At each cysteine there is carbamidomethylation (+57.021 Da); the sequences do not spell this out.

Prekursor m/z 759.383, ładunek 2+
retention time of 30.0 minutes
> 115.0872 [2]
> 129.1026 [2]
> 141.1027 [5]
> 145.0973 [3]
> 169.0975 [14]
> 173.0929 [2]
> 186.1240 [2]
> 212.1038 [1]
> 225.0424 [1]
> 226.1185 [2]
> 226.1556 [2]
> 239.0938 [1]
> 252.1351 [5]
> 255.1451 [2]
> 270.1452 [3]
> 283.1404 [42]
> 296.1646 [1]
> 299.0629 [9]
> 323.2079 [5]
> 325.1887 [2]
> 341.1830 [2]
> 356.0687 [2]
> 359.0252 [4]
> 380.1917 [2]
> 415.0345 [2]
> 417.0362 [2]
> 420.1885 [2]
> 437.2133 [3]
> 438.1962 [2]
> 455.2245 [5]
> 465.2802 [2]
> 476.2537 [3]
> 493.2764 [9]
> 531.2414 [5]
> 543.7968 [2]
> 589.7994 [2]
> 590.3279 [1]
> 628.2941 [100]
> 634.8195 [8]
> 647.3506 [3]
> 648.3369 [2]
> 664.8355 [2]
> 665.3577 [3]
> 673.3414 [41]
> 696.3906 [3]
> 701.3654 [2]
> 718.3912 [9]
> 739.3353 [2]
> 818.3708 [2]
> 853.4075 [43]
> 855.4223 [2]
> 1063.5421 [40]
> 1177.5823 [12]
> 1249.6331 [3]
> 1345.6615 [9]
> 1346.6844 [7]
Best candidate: ATPANPLPQPPKDGD (very strong)
Mods: none
Molecular formula: C66H104N18O23
Monoisotopic mass: 1516.7522 Da
Intensity explained: 83%
Bonds covered: 7 of 14
Protein: Glycine receptor subunit alpha-2 (GLRA2, P23416)
Taxon: Homo sapiens
Neutral mass: 1516.751 Da
Matched peaks: 141.1027 = int. PA-CO, 145.0973 = a2+, 169.0975 = int. PA, 173.0929 = b2+, 212.1038 = int. NP, 226.1185 = int. PQ, 226.1556 = int. PK, 252.1351 = b3-H2O+, 270.1452 = b3+, 283.1404 = int. PAN, 323.2079 = int. PPK, 325.1887 = int. NPL, 341.1830 = b4+, 380.1917 = int. PANP, 437.2133 = b5-H2O+, 438.1962 = b5-NH3+, 455.2245 = b5+, 493.2764 = int. PANPL, 531.2414 = y5+, 590.3279 = int. PANPLP, 628.2941 = y6+, 647.3506 = b7-H2O+, 648.3369 = b7-NH3+, 664.8355 = y13-NH3++, 665.3577 = b7+, 673.3414 = y13++, 739.3353 = y7-NH3+, 853.4075 = y8+, 1063.5421 = y10+, 1177.5823 = y11+, 1345.6615 = y13+

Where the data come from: Sample from Homo sapiens. Fragmentation type: HCD.